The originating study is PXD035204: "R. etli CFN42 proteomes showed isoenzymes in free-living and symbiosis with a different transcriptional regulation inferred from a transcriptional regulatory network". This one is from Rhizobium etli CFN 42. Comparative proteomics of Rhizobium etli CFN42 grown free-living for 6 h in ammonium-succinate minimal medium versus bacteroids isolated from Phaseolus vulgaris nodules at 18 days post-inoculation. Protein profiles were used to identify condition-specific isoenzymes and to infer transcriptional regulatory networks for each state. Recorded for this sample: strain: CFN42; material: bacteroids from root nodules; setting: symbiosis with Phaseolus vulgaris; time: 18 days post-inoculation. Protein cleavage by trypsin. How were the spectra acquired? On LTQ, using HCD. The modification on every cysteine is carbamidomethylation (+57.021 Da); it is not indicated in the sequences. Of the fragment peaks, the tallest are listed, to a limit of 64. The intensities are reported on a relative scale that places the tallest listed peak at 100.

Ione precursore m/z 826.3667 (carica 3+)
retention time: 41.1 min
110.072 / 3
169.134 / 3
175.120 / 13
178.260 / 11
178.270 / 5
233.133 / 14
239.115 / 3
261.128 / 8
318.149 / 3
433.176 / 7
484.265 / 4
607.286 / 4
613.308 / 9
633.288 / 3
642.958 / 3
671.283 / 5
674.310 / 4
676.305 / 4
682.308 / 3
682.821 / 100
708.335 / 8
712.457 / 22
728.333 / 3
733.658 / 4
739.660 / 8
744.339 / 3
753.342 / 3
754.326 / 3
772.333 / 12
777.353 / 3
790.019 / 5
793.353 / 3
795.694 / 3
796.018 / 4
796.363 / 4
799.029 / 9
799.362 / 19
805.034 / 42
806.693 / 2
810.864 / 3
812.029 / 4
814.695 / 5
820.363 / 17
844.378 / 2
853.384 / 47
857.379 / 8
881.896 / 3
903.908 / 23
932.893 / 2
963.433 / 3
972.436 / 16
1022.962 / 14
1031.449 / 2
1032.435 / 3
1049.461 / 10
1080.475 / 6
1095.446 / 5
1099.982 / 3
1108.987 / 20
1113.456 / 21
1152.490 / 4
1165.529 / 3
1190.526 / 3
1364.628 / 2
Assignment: M(ox)LGDTHTPEDVRHDEDETAHR [0.99]
PTMs: oxidation on M1 | Calculated monoisotopic mass: 2476.0673 Da | Mass error: +4.4 ppm | Precursor neutral mass: 2476.078 Da
Peak labels: 110.072 imm. H, 175.120 y1, 233.133 a2, 239.115 TH internal, 261.128 b2, 318.149 b3, 433.176 b4, 484.265 y4, 607.286 b6-CH4SO, 613.308 y5, 633.288 y10(2+), 671.283 b6, 674.310 y11-NH3(2+), 676.305 b12-NH3(2+), 682.821 y11(2+), 708.335 b7-CH4SO, 728.333 y6, 739.660 y19(3+), 744.339 b13-H2O(2+), 753.342 b13(2+), 754.326 b7-H2O, 772.333 b7, 777.353 y20(3+), 805.034 prec-CH4SO(3+), 810.864 b14(2+), 820.363 prec-H2O(3+), 844.378 y14-H2O(2+), 853.384 y14(2+), 857.379 y7, 903.908 y15(2+), 932.893 b16(2+), 963.433 y16-H2O(2+), 972.436 y16(2+), 1022.962 y17(2+), 1049.461 b10-CH4SO, 1080.475 y18(2+), 1095.446 b10-H2O, 1099.982 y19-H2O(2+), 1108.987 y19(2+), 1113.456 b10, 1165.529 y20(2+), 1364.628 y11